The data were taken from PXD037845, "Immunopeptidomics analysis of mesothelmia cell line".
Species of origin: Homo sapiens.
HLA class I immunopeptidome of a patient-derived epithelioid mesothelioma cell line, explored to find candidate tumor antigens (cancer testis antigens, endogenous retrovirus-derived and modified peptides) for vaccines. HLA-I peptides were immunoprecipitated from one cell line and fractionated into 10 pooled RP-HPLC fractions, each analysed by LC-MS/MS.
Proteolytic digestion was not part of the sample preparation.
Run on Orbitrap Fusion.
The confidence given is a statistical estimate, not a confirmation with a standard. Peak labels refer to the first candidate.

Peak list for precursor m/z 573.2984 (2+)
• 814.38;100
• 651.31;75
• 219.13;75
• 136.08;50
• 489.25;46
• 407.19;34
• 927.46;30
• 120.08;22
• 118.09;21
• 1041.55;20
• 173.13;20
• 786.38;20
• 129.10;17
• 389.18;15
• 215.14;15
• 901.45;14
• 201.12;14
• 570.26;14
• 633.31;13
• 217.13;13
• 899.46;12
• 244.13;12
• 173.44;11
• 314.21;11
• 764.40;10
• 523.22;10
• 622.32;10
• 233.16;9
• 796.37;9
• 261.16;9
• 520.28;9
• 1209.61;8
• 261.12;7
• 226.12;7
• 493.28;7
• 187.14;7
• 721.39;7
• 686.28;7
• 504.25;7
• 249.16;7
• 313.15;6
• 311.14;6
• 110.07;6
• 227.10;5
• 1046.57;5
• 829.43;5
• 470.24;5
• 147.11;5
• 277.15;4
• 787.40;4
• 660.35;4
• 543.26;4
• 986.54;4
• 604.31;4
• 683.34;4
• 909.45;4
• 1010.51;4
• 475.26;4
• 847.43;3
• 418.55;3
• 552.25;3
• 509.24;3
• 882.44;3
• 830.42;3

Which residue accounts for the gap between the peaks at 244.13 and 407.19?
The match is tyrosine (Y): gap 163.06, residue mass 163.06.

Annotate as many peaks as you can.
118.09 = y_1, 219.13 = y_2, 244.13 = b_2, 407.19 = b_3, 504.25 = b_4, 651.31 = b_5, 814.38 = b_6, 927.46 = b_7, 201.12 = y_2-18, 314.21 = y_3-18, 721.39 = y_6-18, 226.12 = b_2-18, 227.10 = b_2-17, 389.18 = b_3-18, 633.31 = b_5-18, 796.37 = b_6-18, 909.45 = b_7-18, 1010.51 = b_8-18, 786.38 = a_6, 899.46 = a_7, 187.14 = int LT-28, 215.14 = int LT, 249.16 = int YL-28, 261.12 = int YP, 277.15 = int YL, 311.14 = int FY, 523.22 = int DYPF, 120.08 = Imm-F, 136.08 = Imm-Y

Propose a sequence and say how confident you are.
KDYPFYLTV
Certainty: 99%

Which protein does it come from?
Rho guanine nucleotide exchange factor 3 (ARHGEF3, Q9NR81), residues 4 to 12.

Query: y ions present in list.
y1 and y2.

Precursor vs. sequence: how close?
Against the calculated m/z of 573.2975, the error is +1.6 ppm.

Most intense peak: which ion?
m/z 814.38, ion b_6, the first 6 residues (KDYPFY), charge 1+.